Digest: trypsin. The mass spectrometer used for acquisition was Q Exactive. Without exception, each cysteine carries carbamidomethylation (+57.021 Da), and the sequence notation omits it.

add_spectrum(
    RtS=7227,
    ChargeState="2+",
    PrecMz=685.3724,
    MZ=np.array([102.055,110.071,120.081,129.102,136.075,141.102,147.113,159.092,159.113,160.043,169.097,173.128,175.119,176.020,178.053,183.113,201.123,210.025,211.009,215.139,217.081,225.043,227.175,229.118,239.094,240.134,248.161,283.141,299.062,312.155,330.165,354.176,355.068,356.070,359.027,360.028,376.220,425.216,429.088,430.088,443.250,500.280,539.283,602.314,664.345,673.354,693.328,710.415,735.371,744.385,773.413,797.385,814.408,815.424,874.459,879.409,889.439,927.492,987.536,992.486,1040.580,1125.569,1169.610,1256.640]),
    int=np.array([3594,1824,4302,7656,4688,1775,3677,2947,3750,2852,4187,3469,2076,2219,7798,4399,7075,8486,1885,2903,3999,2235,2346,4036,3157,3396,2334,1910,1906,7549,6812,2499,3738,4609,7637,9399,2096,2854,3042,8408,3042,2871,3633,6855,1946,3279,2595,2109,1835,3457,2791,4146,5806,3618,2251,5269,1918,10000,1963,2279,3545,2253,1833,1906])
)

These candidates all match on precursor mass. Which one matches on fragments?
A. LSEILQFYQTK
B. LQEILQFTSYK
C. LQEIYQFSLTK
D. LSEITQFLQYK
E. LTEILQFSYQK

It's A: LSEILQFYQTK. Matched ions (b and y): 12 for A, 3 for B, 4 for C, 8 for D and 3 for E.

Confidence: 99%
Annotated peaks: 927.49 y7, 129.10 y1-H2O, 312.16 b3-H2O, 201.12 b2, 330.17 b3, 814.41 y6, 136.08 imm Y, 183.11 b2-H2O, 120.08 imm F, 797.39 y6-NH3, 147.11 y1, 539.28 y4, 102.06 imm E, 1040.58 y8, 173.13 a2, 443.25 b4, 248.16 y2, 376.22 y3, 1256.64 y10, 1169.61 y9